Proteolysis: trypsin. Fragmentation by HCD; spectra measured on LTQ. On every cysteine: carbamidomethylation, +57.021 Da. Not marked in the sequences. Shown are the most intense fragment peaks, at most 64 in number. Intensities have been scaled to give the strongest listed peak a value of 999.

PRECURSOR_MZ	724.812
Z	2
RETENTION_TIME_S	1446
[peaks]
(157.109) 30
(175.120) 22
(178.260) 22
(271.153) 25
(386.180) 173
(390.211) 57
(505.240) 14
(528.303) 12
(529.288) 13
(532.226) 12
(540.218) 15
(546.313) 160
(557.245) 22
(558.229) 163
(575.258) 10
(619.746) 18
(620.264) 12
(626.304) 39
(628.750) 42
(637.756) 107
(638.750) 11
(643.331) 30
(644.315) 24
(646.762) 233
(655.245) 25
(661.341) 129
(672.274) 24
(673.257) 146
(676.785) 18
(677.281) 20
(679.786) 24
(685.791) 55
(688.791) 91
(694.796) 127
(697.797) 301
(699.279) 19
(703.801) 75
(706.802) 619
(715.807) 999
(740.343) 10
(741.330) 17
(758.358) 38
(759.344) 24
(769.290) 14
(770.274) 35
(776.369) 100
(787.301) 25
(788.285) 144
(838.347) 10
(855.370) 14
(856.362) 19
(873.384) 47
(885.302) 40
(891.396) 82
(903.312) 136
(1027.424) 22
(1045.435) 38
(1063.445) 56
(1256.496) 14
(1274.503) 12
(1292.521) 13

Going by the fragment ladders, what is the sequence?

Precursor m/z 724.812, charge 2+, neutral mass 1447.609 Da.

y series, C-terminal residue first, counted from water plus a proton (19.018):
y1 175.120: +156.102 = R
y? 390.211: +215.091 = a gap that could be N + T, or Q + S
y? 546.313: +156.102 = R
y? 661.341: +115.028 = D
y? 776.369: +115.028 = D
y? 891.396: +115.027 = D
y? 1063.445: +172.049 = a gap that could be D + G
y? 1292.521: +229.076 = a gap that could be D + N
Step from the final y ion to the whole peptide (MH+): 156.10 = R

b ions, from the N-terminus, starting at a proton (1.007):
b2 271.153: +270.146 = a gap that could be N + R
b3 386.180: +115.027 = D
b5 558.229: +172.049 = a gap that could be D + G
b6 673.257: +115.028 = D
b7 788.285: +115.028 = D
b8 903.312: +115.027 = D
b? 1274.503: +371.191 = a stretch of undetermined residues
Subtract the last b ion from the whole peptide (MH+, less water): 156.10 = R

Across the two ladders, b 271.153 to the complement of y 1292.521: 114.05 = N

Partial sequence: RND{172.049}DDDR{215.091}R.

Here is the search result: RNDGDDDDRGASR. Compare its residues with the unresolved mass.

172.049 = GD (calculated 172.048)
215.091 = GAS (calculated 215.091)
Peptide mass: 1447.604 Da (calculated).

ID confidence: 0.99
Ions assigned: 175.120 is y1 | 390.211 is y4 | 546.313 is y5 | 661.341 is y6 | 776.369 is y7 | 891.396 is y8 | 1063.445 is y10 | 532.226 is y10++ | 1292.521 is y12 | 646.762 is y12++ | 271.153 is b2 | 386.180 is b3 | 558.229 is b5 | 673.257 is b6 | 788.285 is b7 | 903.312 is b8 | 1274.503 is b12 | 637.756 is b12++ | 157.109 is y1-H2O | 528.303 is y5-H2O | 529.288 is y5-NH3 | 643.331 is y6-H2O | 644.315 is y6-NH3 | 758.358 is y7-H2O | 759.344 is y7-NH3 | 873.384 is y8-H2O | 1045.435 is y10-H2O | 540.218 is b5-H2O | 655.245 is b6-H2O | 770.274 is b7-H2O | 885.302 is b8-H2O | 1256.496 is b12-H2O | 628.750 is b12-H2O++ | 715.807 is precursor-H2O++